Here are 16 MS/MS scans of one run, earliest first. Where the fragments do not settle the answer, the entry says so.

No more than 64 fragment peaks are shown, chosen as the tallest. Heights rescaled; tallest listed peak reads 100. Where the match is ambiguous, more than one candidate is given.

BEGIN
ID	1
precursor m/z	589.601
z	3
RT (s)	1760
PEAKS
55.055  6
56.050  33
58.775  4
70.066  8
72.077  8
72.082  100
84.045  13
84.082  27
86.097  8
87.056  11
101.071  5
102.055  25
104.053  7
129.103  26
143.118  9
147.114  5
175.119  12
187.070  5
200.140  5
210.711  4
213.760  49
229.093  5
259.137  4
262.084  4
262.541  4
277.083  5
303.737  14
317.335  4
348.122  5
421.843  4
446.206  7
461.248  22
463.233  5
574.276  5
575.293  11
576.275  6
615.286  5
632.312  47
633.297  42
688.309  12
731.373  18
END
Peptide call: KGEMQNM(ox)EAVGNGQTR selected as M+1
Confidence: more likely than not
Lower-ranked matches: KGEMQNM(ox)EAVGN(deam)GQTR (less likely); KGEMQN(deam)M(ox)EAVGNGQTR (less likely)
The 1 Da shift has two readings: isotope or deamidation.
Neutral mass: 1765.781 Da (M+1 peak)
Assignments, assuming the first: immonium V at 72.082, y6+ at 632.312, immonium K-NH3 at 84.082, immonium E at 102.055, y4+ at 461.248, y7+ at 731.373, immonium E-H2O at 84.045, y1+ at 175.119, b6+ at 688.309, immonium N at 87.056, y5+ at 575.293, immonium M at 104.053, b4+ at 446.206, y6-NH3+ at 615.286, internal-M(ox)E at 277.083, internal-M(ox)EA at 348.122, immonium Q at 101.071, internal-GNG at 229.093, internal-GE at 187.070, internal-NM(ox) at 262.084, y2-NH3+ at 259.137

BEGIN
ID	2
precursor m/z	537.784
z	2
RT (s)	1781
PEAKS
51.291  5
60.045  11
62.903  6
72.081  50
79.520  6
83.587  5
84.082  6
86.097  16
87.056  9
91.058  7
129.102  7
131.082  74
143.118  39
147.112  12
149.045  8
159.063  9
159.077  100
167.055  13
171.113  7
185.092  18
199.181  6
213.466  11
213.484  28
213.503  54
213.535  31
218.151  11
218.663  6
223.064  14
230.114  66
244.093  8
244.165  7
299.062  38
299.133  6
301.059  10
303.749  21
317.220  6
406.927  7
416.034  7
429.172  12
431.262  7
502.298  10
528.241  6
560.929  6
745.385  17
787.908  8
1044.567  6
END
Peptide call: SAAVNEANVAK selected as M+1
Confidence: almost certain
Lower-ranked matches: none close
Molecular formula: C44H76N14O17
Monoisotopic mass: 1072.5513 Da
Neutral mass: 1073.553 Da (M+1 peak)
Assignments: b2+ at 159.077, a2+ at 131.082, b3+ at 230.114, immonium V at 72.081, internal-AV-CO at 143.118, y7+ at 745.385, y1+ at 147.112, internal-NEAN at 429.172, a1+ at 60.045, y2+ at 218.151, y5+ at 502.298, immonium N at 87.056, internal-NE at 244.093, internal-AV at 171.113, y4+ at 431.262, y1-H2O+ at 129.102, y3+ at 317.220, immonium K-NH3 at 84.082

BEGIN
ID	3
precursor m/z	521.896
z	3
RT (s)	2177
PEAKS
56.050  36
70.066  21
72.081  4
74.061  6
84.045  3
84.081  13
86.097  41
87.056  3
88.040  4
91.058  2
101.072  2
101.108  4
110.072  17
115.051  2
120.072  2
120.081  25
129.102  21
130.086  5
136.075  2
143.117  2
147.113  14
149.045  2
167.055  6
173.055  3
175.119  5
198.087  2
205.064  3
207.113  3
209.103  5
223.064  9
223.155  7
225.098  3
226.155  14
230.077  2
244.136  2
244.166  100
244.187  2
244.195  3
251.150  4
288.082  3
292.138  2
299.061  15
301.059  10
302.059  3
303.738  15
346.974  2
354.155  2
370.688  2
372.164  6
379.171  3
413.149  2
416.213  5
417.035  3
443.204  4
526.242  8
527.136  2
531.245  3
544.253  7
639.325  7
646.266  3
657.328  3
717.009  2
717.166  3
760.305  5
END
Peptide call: FSHATIM(ox)GGDN(deam)GDPK
Confidence: almost certain
Lower-ranked matches: none close
Molecular formula: C65H98N18O25S
Monoisotopic mass: 1562.6671 Da
Neutral mass: 1562.666 Da
Assignments: y2+ at 244.166, immonium L/I at 86.097, immonium F at 120.081, immonium P at 70.066, y1-H2O+ at 129.102, immonium H at 110.072, y1+ at 147.113, y2-H2O+ at 226.155, immonium K-NH3 at 84.081, b5-H2O+ at 526.242, b6-H2O+ at 639.325, b5+ at 544.253, b3+ at 372.164, y1++ at 74.061, internal-HA at 209.103, y4+ at 416.213, y1-NH3+ at 130.086, y8+ at 760.305, b4+ at 443.204, immonium K at 101.108, immonium D at 88.040, internal-GDN(deam) at 288.082, y5+ at 531.245, internal-SH at 225.098, y6+ at 646.266, b6+ at 657.328, internal-GD at 173.055, internal-GG-CO at 87.056, a2+ at 207.113, internal-M(ox)G at 205.064, b3-H2O+ at 354.155, internal-GGD at 230.077, internal-GG at 115.051

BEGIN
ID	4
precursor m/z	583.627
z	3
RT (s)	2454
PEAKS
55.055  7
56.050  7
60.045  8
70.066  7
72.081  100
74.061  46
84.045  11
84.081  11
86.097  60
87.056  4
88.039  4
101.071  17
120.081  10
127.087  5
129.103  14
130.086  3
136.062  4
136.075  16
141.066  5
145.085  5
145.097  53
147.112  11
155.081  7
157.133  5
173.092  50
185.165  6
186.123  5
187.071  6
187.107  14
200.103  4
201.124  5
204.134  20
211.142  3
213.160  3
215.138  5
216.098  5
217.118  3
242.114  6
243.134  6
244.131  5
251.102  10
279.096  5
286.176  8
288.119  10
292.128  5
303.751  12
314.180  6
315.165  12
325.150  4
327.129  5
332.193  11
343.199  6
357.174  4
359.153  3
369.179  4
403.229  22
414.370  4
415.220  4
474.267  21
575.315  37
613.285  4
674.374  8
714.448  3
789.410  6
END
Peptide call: TALENTSATADVTAAQGK
Confidence: almost certain
Lower-ranked matches: none close
Molecular formula: C71H121N21O30
Monoisotopic mass: 1747.8588 Da
Neutral mass: 1747.859 Da
Assignments: immonium V at 72.081, immonium L/I at 86.097, a2+ at 145.097, b2+ at 173.092, y1++ at 74.061, y6+ at 575.315, y4+ at 403.229, y5+ at 474.267, y2+ at 204.134, immonium Q at 101.071, y1-H2O+ at 129.103, y2-NH3+ at 187.107, y3-NH3+ at 315.165, y1+ at 147.112, immonium K-NH3 at 84.081, y3+ at 332.193, immonium E-H2O at 84.045, internal-TAD at 288.119, b3+ at 286.176, immonium S at 60.045, b2-H2O+ at 155.081, y3-H2O+ at 314.180, internal-LE at 243.134, internal-AD at 187.071, internal-VTAA at 343.199, y8+ at 789.410, internal-NT at 216.098, internal-VT at 201.124, internal-ATA at 244.131, internal-LE-CO at 215.138, y2-H2O+ at 186.123, internal-AQ at 200.103, b6-NH3+ at 613.285, immonium D at 88.039, internal-LEN at 357.174, immonium N at 87.056, b4+ at 415.220, y1-NH3+ at 130.086, internal-ATAD at 359.153

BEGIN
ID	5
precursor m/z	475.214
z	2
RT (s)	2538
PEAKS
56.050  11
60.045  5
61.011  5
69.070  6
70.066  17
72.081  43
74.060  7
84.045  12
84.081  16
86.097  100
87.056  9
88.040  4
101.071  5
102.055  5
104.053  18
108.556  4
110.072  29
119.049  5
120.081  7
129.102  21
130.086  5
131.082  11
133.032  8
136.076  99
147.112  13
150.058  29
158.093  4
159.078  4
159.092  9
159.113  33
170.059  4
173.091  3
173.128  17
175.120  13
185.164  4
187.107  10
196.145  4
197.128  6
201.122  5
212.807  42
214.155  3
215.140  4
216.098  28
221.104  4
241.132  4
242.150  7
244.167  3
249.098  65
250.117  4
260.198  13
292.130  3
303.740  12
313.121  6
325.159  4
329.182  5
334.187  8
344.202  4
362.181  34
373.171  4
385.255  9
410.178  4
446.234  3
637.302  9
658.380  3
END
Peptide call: SAGHGLNYM
Confidence: about even
Lower-ranked matches: none close
Neutral mass: 948.413 Da
Assignments: immonium L/I at 86.097, immonium Y at 136.076, y1+ at 150.058, immonium H at 110.072, b3+ at 216.098, immonium M at 104.053, a2+ at 131.082, immonium N at 87.056, b7+ at 637.302, y2+ at 313.121, a1+ at 60.045, b2+ at 159.078, b5+ at 410.178

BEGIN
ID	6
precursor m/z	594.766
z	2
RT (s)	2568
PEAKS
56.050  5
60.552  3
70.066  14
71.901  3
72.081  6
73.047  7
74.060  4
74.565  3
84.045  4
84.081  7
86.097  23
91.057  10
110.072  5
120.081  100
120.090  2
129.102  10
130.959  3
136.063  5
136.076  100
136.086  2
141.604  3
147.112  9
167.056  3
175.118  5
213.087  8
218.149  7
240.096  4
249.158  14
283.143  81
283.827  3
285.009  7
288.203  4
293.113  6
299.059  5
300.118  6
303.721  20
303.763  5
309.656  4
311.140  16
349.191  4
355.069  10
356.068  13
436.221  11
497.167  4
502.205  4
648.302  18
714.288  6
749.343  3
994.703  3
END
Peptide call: FYETPDSMAK
Confidence: highly likely
Lower-ranked matches: none close
Molecular formula: C53H77N11O18S
Monoisotopic mass: 1187.5169 Da
Neutral mass: 1187.517 Da
Assignments: immonium Y at 136.076, immonium F at 120.081, a2+ at 283.143, y6+ at 648.302, b2+ at 311.140, immonium P at 70.066, y4+ at 436.221, y1-H2O+ at 129.102, y1+ at 147.112, internal-PD at 213.087, immonium K-NH3 at 84.081, y2+ at 218.149, internal-YE at 293.113, internal-PDS at 300.118, immonium T at 74.060, immonium E-H2O at 84.045, y3+ at 349.191, y7+ at 749.343

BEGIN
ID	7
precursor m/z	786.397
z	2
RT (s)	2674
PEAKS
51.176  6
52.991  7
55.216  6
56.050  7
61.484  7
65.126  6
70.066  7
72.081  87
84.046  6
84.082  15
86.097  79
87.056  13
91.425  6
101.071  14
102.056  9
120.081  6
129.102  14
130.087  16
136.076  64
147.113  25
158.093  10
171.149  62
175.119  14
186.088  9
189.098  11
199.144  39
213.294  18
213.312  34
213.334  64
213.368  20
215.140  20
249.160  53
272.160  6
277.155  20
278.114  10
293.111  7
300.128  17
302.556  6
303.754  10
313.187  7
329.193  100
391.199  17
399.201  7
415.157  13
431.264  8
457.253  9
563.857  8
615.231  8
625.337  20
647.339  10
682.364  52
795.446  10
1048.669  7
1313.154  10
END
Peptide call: VVN(deam)GQDYLGPAQPGR
Confidence: about even
Lower-ranked matches: VVNGQ(deam)DYLGPAQPGR (less likely); VVNGQDYLGPAQPGR selected as M+1 (less likely)
The 1 Da shift has two readings: isotope or deamidation.
Neutral mass: 1570.779 Da
Assignments, assuming the first: y3+ at 329.193, immonium V at 72.081, immonium L/I at 86.097, immonium Y at 136.076, a2+ at 171.149, internal-YL-CO at 249.160, y7+ at 682.364, b2+ at 199.144, y6+ at 625.337, internal-YL at 277.155, y1+ at 175.119, immonium Q at 101.071, y1-NH3+ at 158.093, y8+ at 795.446, internal-GQ at 186.088, y4+ at 457.253, immonium P at 70.066, immonium Q-NH3 at 84.046

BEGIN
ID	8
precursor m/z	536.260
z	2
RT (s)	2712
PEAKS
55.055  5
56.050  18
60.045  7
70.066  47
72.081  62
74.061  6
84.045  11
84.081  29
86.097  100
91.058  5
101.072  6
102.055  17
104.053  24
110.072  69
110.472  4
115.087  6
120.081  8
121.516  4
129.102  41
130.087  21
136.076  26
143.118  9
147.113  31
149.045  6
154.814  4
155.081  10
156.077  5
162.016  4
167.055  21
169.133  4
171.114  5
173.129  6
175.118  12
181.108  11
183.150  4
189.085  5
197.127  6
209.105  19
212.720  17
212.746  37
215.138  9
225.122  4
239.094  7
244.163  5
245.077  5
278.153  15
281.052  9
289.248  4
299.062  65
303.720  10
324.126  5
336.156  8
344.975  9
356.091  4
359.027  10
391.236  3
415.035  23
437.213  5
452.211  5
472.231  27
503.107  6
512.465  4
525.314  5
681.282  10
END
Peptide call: HADIDELMK
Confidence: more likely than not
Lower-ranked matches: none close
Neutral mass: 1070.505 Da
Assignments: immonium L/I at 86.097, immonium H at 110.072, y1-H2O+ at 129.102, y1+ at 147.113, immonium K-NH3 at 84.081, immonium M at 104.053, y1-NH3+ at 130.087, b2+ at 209.105, immonium E at 102.055, y2+ at 278.153, immonium E-H2O at 84.045, a2+ at 181.108, b6+ at 681.282, b3+ at 324.126, b4+ at 437.213, y3+ at 391.236

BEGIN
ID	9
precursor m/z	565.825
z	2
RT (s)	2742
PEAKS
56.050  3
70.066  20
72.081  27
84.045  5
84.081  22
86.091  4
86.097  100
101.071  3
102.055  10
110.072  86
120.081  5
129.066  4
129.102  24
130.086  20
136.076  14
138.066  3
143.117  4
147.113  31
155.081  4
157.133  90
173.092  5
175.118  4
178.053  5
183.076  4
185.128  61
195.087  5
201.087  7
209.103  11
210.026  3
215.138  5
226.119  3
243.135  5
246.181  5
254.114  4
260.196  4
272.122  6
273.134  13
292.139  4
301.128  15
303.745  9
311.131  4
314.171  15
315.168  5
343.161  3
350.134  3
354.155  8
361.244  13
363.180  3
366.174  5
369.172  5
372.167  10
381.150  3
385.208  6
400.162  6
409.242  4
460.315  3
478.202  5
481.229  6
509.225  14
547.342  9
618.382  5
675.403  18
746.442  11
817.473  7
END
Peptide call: ALEAAGASVTLK
Confidence: almost certain
Lower-ranked matches: none close
Molecular formula: C49H87N13O17
Monoisotopic mass: 1129.6343 Da
Neutral mass: 1129.635 Da
Assignments: immonium L/I at 86.097, a2+ at 157.133, b2+ at 185.128, y1+ at 147.113, immonium V at 72.081, y1-H2O+ at 129.102, immonium K-NH3 at 84.081, y1-NH3+ at 130.086, y7+ at 675.403, b3+ at 314.171, y3+ at 361.244, y8+ at 746.442, immonium E at 102.055, y5+ at 547.342, internal-EA at 201.087, y9+ at 817.473, b4+ at 385.208, internal-EAA at 272.122, internal-EA-CO at 173.092, immonium E-H2O at 84.045, internal-TL at 215.138, internal-LE at 243.135, internal-GASV at 315.168, y6+ at 618.382, internal-AG at 129.066, y9++ at 409.242, y2+ at 260.196, internal-EAA-H2O at 254.114, internal-EA-H2O at 183.076, internal-AG-CO at 101.071, y4+ at 460.315

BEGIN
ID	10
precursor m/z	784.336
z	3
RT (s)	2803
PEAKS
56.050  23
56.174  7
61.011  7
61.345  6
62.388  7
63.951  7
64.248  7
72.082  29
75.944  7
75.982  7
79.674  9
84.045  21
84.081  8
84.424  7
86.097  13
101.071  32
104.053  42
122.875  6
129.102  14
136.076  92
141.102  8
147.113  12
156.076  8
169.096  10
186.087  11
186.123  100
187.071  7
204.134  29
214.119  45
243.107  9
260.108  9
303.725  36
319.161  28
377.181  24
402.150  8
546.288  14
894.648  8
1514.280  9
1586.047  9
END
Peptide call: NVYYDQN(deam)GDMQYGQQNIDGK
Confidence: more likely than not
Lower-ranked matches: NVYYDQNGDMQ(deam)YGQQNIDGK (less likely)
Neutral mass: 2349.986 Da
Assignments, assuming the first: a2+ at 186.123, immonium Y at 136.076, b2+ at 214.119, immonium M at 104.053, immonium Q at 101.071, y2+ at 204.134, immonium V at 72.082, y3+ at 319.161, b3+ at 377.181, immonium Q-NH3 at 84.045, y1-H2O+ at 129.102, y5+ at 546.288, immonium L/I at 86.097, y1+ at 147.113, internal-GQ at 186.087, internal-QN at 243.107, internal-MQ at 260.108, immonium K-NH3 at 84.081

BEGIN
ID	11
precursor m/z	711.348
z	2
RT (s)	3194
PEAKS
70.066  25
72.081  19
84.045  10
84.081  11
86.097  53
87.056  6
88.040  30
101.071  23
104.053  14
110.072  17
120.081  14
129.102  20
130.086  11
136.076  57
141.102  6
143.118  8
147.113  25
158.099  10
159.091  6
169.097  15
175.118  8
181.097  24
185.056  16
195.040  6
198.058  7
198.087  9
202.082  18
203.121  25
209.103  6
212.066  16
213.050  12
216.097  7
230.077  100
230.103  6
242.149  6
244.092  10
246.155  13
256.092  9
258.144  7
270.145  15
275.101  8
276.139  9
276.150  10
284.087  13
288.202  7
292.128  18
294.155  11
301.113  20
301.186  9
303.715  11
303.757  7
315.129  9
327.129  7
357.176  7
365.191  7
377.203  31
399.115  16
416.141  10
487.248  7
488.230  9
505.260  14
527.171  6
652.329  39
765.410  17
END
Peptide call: NN(deam)ADQLIFQTEK
Confidence: more likely than not
Lower-ranked matches: N(deam)NADQLIFQTEK (less likely)
The peaks do not settle the modification site.
Neutral mass: 1420.681 Da
Assignments, assuming the first: b2+ at 230.077, immonium L/I at 86.097, y5+ at 652.329, y3+ at 377.203, immonium D at 88.040, y1+ at 147.113, immonium Q at 101.071, b3+ at 301.113, y1-H2O+ at 129.102, a2+ at 202.082, y6+ at 765.410, b4-NH3+ at 399.115, b2-H2O+ at 212.066, y4+ at 505.260, immonium F at 120.081, b3-NH3+ at 284.087, b2-NH3+ at 213.050, immonium K-NH3 at 84.081, y1-NH3+ at 130.086, internal-DQ at 244.092, b4+ at 416.141, immonium E-H2O at 84.045, y2+ at 276.150, internal-ADQ at 315.129, y4-NH3+ at 488.230, internal-DQL at 357.176, y2-H2O+ at 258.144, y4-H2O+ at 487.248, internal-DQ-CO at 216.097, internal-QL at 242.149, a1+ at 87.056, b5-NH3+ at 527.171

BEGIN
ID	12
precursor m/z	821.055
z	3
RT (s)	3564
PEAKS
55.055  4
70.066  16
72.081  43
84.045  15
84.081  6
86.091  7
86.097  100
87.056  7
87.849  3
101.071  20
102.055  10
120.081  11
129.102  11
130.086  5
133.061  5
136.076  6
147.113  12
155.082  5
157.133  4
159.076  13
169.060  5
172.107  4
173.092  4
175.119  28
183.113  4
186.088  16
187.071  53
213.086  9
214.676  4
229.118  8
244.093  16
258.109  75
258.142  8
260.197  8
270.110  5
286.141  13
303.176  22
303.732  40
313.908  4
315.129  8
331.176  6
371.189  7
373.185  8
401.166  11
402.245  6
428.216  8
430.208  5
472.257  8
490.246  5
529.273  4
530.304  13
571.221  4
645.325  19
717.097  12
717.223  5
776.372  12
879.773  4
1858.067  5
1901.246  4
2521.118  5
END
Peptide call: DAALGPGFAVEEDQGQVMDQVQR selected as M+1
Confidence: highly likely
Lower-ranked matches: none close
Molecular formula: C103H162N30O38S
Monoisotopic mass: 2459.1387 Da
Neutral mass: 2460.143 Da (M+1 peak)
Assignments: immonium L/I at 86.097, b3+ at 258.109, b2+ at 187.071, immonium V at 72.081, y1+ at 175.119, y2+ at 303.176, immonium Q at 101.071, y5+ at 645.325, immonium P at 70.066, internal-QG at 186.088, internal-DQ at 244.093, immonium E-H2O at 84.045, y4+ at 530.304, a2+ at 159.076, y6+ at 776.372, immonium F at 120.081, immonium E at 102.055, internal-PGFAV at 472.257, internal-PGFA at 373.185, b5+ at 428.216, internal-VE at 229.118, b4+ at 371.189, y3+ at 402.245, internal-GP at 155.082, b2-H2O+ at 169.060

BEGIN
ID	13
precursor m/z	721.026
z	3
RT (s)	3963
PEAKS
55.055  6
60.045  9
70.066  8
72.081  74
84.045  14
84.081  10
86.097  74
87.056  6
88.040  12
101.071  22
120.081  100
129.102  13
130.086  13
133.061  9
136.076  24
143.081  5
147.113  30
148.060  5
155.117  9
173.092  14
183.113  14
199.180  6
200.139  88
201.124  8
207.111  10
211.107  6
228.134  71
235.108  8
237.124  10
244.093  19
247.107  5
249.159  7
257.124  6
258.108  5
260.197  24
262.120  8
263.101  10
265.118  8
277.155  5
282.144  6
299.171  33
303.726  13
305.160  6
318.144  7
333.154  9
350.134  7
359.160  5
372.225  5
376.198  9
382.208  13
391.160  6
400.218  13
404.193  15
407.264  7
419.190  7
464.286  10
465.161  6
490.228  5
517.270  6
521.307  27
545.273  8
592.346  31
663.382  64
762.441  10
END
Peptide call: NLATYTAADSFDQVAAGGFIK selected as M+1
Confidence: almost certain
Lower-ranked matches: none close
Molecular formula: C97H146N24O32
Monoisotopic mass: 2159.0535 Da
Neutral mass: 2160.056 Da (M+1 peak)
Assignments: immonium F at 120.081, a2+ at 200.139, immonium L/I at 86.097, immonium V at 72.081, b2+ at 228.134, y7+ at 663.382, b3+ at 299.171, y6+ at 592.346, y1+ at 147.113, y5+ at 521.307, immonium Y at 136.076, y2+ at 260.197, immonium Q at 101.071, internal-DQ at 244.093, internal-AT at 173.092, immonium Q-NH3 at 84.045, y1-NH3+ at 130.086, b4-H2O+ at 382.208, y1-H2O+ at 129.102, b4+ at 400.218, immonium D at 88.040, internal-TY-CO at 237.124, y4+ at 464.286, internal-FD at 263.101, internal-SF-CO at 207.111, immonium K-NH3 at 84.081, immonium S at 60.045, internal-AGGF at 333.154, internal-GGF at 262.120, internal-TY at 265.118, b5-H2O+ at 545.273, internal-SF at 235.108, y3+ at 407.264, internal-DSF at 350.134, internal-DSFD at 465.161, b2-NH3+ at 211.107, b3-NH3+ at 282.144, a1+ at 87.056, internal-FDQ at 391.160, internal-AAGG at 257.124, internal-TY-H2O at 247.107, internal-AA at 143.081, a4+ at 372.225, internal-AAD at 258.108, internal-FDQV at 490.228

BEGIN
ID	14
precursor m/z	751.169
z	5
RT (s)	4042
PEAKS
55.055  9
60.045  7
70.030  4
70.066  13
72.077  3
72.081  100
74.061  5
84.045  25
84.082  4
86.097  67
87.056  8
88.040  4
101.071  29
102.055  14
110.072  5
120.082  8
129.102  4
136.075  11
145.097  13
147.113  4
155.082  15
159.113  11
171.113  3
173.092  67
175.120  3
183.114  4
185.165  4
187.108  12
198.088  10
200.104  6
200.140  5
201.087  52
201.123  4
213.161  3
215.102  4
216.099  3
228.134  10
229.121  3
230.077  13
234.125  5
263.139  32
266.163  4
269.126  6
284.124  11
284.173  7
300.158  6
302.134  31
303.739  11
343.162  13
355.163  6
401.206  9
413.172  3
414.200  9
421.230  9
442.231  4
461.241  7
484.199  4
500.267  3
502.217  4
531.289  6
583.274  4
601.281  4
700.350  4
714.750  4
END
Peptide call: AETAEVVLVDHNEAAQSVDNLADVQVYGIYDHHK selected as M+2
Confidence: about even
Lower-ranked matches: none close
Neutral mass: 3750.809 Da (M+2 peak)
Assignments: immonium V at 72.081, immonium L/I at 86.097, a2+ at 173.092, b2+ at 201.087, internal-VY at 263.139, b3+ at 302.134, immonium Q at 101.071, immonium E-H2O at 84.045, immonium E at 102.055, internal-DN at 230.077, internal-DNL at 343.162, internal-SV at 187.108, immonium Y at 136.075, internal-SV-CO at 159.113, b3-H2O+ at 284.124, internal-NL at 228.134, internal-QS-H2O at 198.088, y3+ at 421.230, internal-TAEV at 401.206, internal-DNLA at 414.200, immonium N at 87.056, immonium S at 60.045, y2+ at 284.173, b4-H2O+ at 355.163, internal-AEV at 300.158, internal-AQ at 200.104, internal-NL-CO at 200.140, immonium H at 110.072, y1++ at 74.061, internal-VD at 215.102, y2-H2O+ at 266.163, b6+ at 601.281, immonium D at 88.040, internal-VL-CO at 185.165, b7+ at 700.350, y1+ at 147.113, b5-H2O+ at 484.199, immonium K-NH3 at 84.082, internal-VDNL at 442.231, y1-H2O+ at 129.102, internal-EV-CO at 201.123, b5+ at 502.217, b6-H2O+ at 583.274, internal-VL at 213.161, internal-QS at 216.099, internal-EV at 229.121, internal-GI at 171.113

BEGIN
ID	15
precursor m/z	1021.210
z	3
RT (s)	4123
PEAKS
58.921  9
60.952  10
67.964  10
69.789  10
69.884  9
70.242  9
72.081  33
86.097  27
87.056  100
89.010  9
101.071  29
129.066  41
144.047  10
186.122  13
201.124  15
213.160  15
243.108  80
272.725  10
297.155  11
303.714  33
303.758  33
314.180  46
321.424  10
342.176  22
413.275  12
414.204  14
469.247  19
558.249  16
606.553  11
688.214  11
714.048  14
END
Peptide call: GANVTDITVLVVAADDGVQPQTIEAINHAK selected as M+2
Confidence: about even
Lower-ranked matches: none close
Neutral mass: 3060.608 Da (M+2 peak)
Assignments: immonium N at 87.056, b3+ at 243.108, a4+ at 314.180, b2+ at 129.066, immonium V at 72.081, a2+ at 101.071, immonium L/I at 86.097, b4+ at 342.176, y4+ at 469.247, b6+ at 558.249, internal-VL at 213.160, y2-NH3+ at 201.124, internal-TVLV at 413.275

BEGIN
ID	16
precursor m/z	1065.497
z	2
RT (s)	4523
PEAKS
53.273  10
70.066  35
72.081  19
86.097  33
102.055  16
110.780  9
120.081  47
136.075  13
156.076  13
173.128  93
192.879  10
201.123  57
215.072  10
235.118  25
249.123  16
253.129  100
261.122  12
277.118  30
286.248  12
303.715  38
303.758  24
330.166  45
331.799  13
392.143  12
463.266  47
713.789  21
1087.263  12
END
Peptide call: SIEFFEDFYQTPYPLPH
Confidence: highly likely
Lower-ranked matches: none close
Molecular formula: C104H136N20O29
Monoisotopic mass: 2128.9782 Da
Neutral mass: 2128.979 Da
Assignments: y2+ at 253.129, a2+ at 173.128, b2+ at 201.123, y4+ at 463.266, immonium F at 120.081, b3+ at 330.166, immonium P at 70.066, immonium L/I at 86.097, internal-EF at 277.118, y2-H2O+ at 235.118, internal-EF-CO at 249.123, immonium E at 102.055, y1+ at 156.076, immonium Y at 136.075, internal-FED at 392.143, internal-PY at 261.122

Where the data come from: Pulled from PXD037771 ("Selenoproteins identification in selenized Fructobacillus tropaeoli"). The biological material was derived from Fructobacillus tropaeoli. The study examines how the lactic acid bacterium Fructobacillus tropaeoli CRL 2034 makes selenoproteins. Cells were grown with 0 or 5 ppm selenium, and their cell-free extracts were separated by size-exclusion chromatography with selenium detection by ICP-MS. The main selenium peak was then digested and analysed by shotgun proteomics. Recorded for this sample: strain: CRL 2034; material: cell-free extract; medium: MRSf; time: 24 h growth; extract: size-exclusion chromatography selenium peak fraction, trypsin digest. The enzyme used for digestion was trypsin. Instrument = Q Exactive HF; fragmentation = HCD.